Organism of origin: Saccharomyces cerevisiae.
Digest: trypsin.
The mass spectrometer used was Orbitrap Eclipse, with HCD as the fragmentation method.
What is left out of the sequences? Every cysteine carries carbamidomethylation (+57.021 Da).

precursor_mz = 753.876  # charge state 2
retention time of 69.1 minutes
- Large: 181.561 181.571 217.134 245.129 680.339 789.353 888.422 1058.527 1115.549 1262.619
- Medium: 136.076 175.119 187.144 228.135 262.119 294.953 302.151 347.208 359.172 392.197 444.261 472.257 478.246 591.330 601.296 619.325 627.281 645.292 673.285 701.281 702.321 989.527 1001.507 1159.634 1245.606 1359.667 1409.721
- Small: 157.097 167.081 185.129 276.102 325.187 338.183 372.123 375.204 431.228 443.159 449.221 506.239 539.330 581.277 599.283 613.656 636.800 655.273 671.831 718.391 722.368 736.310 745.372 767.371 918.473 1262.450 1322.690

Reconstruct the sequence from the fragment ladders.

Precursor (2+) at m/z 753.876: neutral mass 1505.737 Da.

y ions, from the C-terminus, starting at water plus a proton (19.018):
y1 175.119: +156.101 = R
y2 338.183: +163.064 = Y
y ion 702.321: +364.138 = unidentified residues
y ion 789.353: +87.032 = S
y ion 888.422: +99.069 = V
y ion 1001.507: +113.085 = L/I
y ion 1058.527: +57.020 = G
y ion 1115.549: +57.022 = G
y ion 1262.619: +147.070 = F
y ion 1359.667: +97.048 = P
Subtract the last y ion from the whole peptide (MH+): 147.08 = F

b series, read from the N-terminus, beginning at a proton (1.007):
b2 245.129: +244.122 = possibly F + P, or L/I + M
b3 392.197: +147.068 = F
b4 449.221: +57.024 = G
b5 506.239: +57.018 = G
b6 619.325: +113.086 = L/I
b7 718.391: +99.066 = V

Putting the steps together: FPFGGLVS<gap 364.138>YR. This is not a full sequence. Read L as L or I.

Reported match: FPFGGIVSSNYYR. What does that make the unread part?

SNY weighs 364.138, for the gap of 364.138.
Calculated mass 1505.730 Da; observed 1505.737 Da.

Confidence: 0.99
Ion assignments: 1115.549 (y10+), 1262.619 (y11+), 888.422 (y7+), 217.134 (a2+), 789.353 (y6+), 245.129 (b2+), 1058.527 (y9+), 680.339 (y12++), 1001.507 (y8+), 472.257 (int(PFGGI)), 359.172 (int(PFGG)), 175.119 (y1+), 702.321 (y5+), 591.330 (a6+), 136.076 (Imm-Y), 302.151 (int(PFG)), 392.197 (b3+), 619.325 (b6+), 1359.667 (y12+), 262.119 (int(FGG)), 228.135 (int(GGI)), 478.246 (a5+), 506.239 (b5+), 375.204 (int(FGGI)), 449.221 (b4+), 671.831 (y12-NH3++), 338.183 (y2+), 718.391 (b7+)